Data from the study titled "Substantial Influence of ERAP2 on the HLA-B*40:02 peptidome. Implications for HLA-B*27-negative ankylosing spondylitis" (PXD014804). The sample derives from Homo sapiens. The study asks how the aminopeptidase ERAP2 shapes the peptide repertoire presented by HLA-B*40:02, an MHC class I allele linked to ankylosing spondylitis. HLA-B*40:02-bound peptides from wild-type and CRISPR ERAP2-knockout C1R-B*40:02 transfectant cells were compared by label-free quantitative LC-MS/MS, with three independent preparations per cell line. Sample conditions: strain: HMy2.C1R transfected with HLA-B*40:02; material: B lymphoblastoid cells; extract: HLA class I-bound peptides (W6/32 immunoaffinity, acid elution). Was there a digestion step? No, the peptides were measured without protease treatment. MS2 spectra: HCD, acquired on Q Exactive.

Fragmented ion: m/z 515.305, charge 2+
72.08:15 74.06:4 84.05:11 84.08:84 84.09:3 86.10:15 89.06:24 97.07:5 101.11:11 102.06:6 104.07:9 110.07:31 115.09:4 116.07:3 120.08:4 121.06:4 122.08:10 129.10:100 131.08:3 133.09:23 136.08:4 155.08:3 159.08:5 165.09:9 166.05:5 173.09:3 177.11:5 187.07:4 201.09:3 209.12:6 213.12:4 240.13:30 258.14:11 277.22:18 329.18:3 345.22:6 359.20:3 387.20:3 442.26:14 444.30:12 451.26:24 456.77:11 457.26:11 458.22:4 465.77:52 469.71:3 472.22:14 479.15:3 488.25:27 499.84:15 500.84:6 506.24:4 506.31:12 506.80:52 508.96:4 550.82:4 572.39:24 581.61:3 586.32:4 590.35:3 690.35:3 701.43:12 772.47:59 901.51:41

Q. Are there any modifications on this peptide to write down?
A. No, nothing to report.

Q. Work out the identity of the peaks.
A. y3+ at 345.22; y4+ at 444.30; y5+ at 572.39; y6+ at 701.43; y7+ at 772.47; y8+ at 901.51; y8++ at 451.26; b2+ at 258.14; b3+ at 329.18; b4+ at 458.22; b5+ at 586.32; b8++ at 456.77; y8-H2O++ at 442.26; b2-H2O+ at 240.13; a1+ at 101.11; precursor-H2O++ at 506.31; precursor-NH3++ at 506.80; imm(V) at 72.08; imm(E-H2O) at 84.05; imm(K-NH3) at 84.08; imm(E) at 102.06

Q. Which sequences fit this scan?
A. KEAEKVARV, 0.99

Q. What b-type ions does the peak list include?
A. b2, b3, b4, b5 and b8.